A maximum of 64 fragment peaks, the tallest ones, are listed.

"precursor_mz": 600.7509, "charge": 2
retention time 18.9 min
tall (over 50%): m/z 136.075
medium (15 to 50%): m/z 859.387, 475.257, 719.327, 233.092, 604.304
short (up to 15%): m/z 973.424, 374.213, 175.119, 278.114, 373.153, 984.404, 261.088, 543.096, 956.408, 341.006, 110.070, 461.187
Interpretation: YNGM(ox)DETAQR (confidence 99%)
Molecular formula: C47H73N15O20S
Error: -0.4 ppm
Intensity explained: 80%
Backbone bonds with an ion: 6 of 9
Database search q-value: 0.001
Measured neutral mass: 1199.487 Da
Order not fixed by the main ion series: Y1-N2, G3-M4, A8-Q9
Assignments: imm Y 136.075 | y8-CH4SO 859.387 | y4 475.257 | y6 719.327 | y5 604.304 | y9-CH4SO 973.424 | y3 374.213 | y1 175.119 | b2 278.114 | b2-NH3 261.088

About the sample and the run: Source species: Haloferax volcanii. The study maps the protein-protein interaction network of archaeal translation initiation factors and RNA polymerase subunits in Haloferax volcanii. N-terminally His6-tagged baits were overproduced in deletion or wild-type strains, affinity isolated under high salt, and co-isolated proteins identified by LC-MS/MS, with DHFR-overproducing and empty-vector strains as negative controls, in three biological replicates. Sample details: material: cytoplasmic extract, nickel affinity eluate; extract: His6-tag co-affinity isolation, tryptic digest. Peptides were produced with trypsin as the protease. Instrument: LTQ Orbitrap Velos (fragmentation by HCD).